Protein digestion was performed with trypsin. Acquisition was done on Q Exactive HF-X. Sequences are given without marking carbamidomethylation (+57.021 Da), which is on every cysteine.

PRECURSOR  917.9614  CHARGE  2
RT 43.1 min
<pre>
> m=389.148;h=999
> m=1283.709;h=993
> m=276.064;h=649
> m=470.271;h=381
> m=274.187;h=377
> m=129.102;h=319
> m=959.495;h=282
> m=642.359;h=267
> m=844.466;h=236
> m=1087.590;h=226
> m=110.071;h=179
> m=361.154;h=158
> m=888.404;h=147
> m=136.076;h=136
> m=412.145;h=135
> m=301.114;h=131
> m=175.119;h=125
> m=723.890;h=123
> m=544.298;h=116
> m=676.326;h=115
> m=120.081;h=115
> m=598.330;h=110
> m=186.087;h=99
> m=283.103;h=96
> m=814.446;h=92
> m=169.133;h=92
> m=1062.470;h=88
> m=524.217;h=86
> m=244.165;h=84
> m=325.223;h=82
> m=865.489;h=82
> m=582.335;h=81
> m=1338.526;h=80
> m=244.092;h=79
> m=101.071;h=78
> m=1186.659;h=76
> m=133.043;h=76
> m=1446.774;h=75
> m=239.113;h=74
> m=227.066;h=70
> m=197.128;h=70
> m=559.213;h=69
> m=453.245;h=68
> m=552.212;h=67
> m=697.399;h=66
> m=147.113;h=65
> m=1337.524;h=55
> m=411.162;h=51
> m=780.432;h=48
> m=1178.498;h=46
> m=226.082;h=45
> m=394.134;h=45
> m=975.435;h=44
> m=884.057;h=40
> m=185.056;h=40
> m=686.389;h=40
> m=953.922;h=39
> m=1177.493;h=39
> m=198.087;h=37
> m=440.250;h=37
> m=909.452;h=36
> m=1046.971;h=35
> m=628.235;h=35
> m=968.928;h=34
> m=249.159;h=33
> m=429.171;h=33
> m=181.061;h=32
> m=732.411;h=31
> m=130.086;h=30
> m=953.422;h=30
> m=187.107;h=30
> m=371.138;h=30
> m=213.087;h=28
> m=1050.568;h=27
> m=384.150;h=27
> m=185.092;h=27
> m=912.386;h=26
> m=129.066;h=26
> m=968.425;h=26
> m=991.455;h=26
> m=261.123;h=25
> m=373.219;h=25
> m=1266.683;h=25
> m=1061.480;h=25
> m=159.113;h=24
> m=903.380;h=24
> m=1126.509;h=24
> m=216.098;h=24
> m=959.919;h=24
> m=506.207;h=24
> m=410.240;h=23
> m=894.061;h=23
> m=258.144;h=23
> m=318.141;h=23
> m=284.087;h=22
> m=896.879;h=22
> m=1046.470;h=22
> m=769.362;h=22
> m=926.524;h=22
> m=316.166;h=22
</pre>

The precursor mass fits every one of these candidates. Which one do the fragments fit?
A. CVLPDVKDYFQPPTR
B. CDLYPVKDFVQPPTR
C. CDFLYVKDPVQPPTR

B.

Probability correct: 0.99
Labelled peaks: b3 389.148; y11 1283.709; b2 276.064; y4 470.271; y8 959.495; y11 2+ 642.359; y7 844.466; y9 1087.590; a3 361.154; immonium Y 136.076; y1 175.119; y12 2+ 723.890; y9 2+ 544.298; immonium F 120.081; y5 598.330; internal PV-CO 169.133; a4 524.217; internal PVK 325.223; immonium Q 101.071; y10 1186.659; a1 133.043; y12 1446.774; internal PV 197.128; y4-NH3 453.245; b4 552.212; y6 697.399; y13 2+ 780.432; internal PVKDFV 686.389; internal PVKD 440.250; parent-NH3 2+ 909.452; b3-H2O 371.138; b8 991.455; internal YP 261.123; y3 373.219; y11-NH3 1266.683